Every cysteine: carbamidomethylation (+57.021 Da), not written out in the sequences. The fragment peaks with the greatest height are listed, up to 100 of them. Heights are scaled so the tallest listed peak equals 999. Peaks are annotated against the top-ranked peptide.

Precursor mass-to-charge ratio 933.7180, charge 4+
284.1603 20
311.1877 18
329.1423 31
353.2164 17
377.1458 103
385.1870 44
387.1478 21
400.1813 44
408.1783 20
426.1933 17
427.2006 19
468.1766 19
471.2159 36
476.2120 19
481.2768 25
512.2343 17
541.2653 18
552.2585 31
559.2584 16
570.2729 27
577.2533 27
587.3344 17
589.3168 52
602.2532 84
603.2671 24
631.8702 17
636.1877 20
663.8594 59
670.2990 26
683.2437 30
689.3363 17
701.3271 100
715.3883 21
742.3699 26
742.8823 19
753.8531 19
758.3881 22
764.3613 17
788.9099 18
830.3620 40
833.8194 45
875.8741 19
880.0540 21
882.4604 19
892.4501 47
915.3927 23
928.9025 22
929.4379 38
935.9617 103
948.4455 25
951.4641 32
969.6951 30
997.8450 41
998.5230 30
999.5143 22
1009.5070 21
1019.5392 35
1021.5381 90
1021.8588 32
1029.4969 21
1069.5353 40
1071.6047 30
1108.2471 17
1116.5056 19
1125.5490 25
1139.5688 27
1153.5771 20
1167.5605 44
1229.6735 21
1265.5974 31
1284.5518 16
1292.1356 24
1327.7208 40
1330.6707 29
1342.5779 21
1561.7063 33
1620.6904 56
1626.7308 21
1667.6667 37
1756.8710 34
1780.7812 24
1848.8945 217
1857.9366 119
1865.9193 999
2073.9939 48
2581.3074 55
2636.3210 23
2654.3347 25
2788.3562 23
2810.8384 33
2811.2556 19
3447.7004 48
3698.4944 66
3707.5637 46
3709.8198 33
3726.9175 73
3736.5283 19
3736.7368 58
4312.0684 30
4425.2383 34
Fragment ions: {"y8": 882.4604, "y9": 1019.5392, "y11": 1229.6735, "y12++": 663.8594, "y27+++": 997.8450, "y28+++": 1021.5381, "b3": 284.1603, "b5": 541.2653, "b6": 670.2990, "b9": 951.4641, "b29+++": 1069.5353, "b31+++": 1125.5490, "y24-NH3": 2636.3210, "b19-NH3": 2073.9939, "b24-NH3++": 1292.1356}
Candidates, best first:
- SPVEQEAPLQAPESHFETIVDTPPIHEVQPAPNK	strong
PTMs: none | Molecular formula: C166H255N43O55 | Calculated monoisotopic mass: 3730.8479 Da | Precursor error: -1.3 ppm | Share of listed intensity explained: 12% | Cleavages seen: 11 of 33 | Protein match: Leucine rich repeat containing 37A (Lrrc37a, B1AWG4) | Location: 554-587 | Order not fixed by the main ion series: S1-V3, E4-Q5, P8-L9, Q10-T22, P24-I25, E27-Q29, P30-A31, P32-K34

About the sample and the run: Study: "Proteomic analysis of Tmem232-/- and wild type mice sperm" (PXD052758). The material is from Mus musculus. The study asks how loss of the transmembrane protein TMEM232 causes immotile, malformed sperm and male infertility in mice. Sperm from caudal epididymides of three Tmem232 knockout and three wild-type adult mice were compared by TMT-labelled quantitative proteomics. Sample conditions: material: sperm from caudal epididymis; time: 8 weeks old; multiplexed genotypes: Tmem232 knockout and wild type. The enzyme used for digestion was trypsin. Mass spectrometer used: timsTOF Pro. Fragment peaks have been charge-reduced to 1+ wherever their charge could be determined.